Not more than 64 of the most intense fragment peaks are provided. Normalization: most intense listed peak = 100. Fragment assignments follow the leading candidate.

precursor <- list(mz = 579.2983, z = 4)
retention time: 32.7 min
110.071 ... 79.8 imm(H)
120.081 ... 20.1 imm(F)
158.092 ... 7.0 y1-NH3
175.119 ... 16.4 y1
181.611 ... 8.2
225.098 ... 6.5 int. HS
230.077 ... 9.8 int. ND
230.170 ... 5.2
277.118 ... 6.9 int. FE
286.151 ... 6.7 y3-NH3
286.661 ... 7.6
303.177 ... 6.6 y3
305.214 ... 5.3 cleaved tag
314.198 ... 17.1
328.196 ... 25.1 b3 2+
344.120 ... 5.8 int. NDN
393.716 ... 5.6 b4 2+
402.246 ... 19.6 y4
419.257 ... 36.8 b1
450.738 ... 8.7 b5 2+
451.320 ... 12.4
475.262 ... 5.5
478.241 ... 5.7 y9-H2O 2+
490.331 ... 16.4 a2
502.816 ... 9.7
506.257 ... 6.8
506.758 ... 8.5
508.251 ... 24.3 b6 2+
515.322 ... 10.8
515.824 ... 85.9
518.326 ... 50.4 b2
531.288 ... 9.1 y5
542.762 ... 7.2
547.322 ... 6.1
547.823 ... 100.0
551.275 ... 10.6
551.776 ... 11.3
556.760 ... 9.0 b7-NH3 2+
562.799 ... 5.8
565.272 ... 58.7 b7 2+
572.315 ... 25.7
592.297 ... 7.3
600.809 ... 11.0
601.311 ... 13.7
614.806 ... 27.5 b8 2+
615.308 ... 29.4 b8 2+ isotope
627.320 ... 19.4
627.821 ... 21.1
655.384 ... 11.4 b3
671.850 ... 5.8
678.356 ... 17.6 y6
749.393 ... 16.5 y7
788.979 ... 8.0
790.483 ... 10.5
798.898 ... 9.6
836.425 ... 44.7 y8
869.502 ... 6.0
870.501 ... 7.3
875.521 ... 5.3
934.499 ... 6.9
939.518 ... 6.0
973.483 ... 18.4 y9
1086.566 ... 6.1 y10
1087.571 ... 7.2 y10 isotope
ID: [TMTpro]-NVHMNDNVLHSAFEVGAR - 99%
Modifications: a TMTpro tag on the N-terminus | Chemical formula: C93[13C]7H157N29[15N]2O30S | Mass error: +1.4 ppm | Protein: GDP-L-fucose synthase (GFUS, Q13630) | Residues: 90-107 | Neutral mass: 2313.164 Da | Stretches of unproven order: G16-A17

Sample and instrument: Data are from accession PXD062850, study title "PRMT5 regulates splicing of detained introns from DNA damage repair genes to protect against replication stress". Sample source (organism): Homo sapiens. Digested with trypsin. Measured on Orbitrap Eclipse (HCD).